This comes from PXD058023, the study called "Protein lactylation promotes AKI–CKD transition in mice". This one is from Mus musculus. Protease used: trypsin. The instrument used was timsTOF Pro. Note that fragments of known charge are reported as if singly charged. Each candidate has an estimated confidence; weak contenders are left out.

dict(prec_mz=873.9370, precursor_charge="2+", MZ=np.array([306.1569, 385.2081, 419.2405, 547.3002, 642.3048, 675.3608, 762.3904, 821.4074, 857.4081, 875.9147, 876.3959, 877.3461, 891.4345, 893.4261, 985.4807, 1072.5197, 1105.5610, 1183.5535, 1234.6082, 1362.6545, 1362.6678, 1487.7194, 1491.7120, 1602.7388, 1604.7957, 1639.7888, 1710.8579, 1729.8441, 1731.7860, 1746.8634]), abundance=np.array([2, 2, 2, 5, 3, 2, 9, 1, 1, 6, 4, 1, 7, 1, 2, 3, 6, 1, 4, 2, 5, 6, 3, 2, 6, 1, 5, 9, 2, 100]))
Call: AALEQEK[+86.0368]ESQQLMR
Match confidence: high
Other candidates: none
Molecular formula: C72H123N21O27S | Calculated monoisotopic mass: 1745.8618 Da | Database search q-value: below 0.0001 | Source protein: Early endosome antigen 1 (Eea1, Q8BL66) | Residues: 1184-1197 | Protein's organism: Mus musculus | Order taken from the database: M13-R14
Assignments:
306.16	y2
385.21	b4
419.24	y3
547.30	y4
642.30	b6
675.36	y5
762.39	y6
891.43	y7
985.48	b8
1072.52	b9
1105.56	y8
1183.55	b10-NH3
1234.61	y9
1362.67	y10
1491.71	y11
1604.80	y12
1746.86	precursor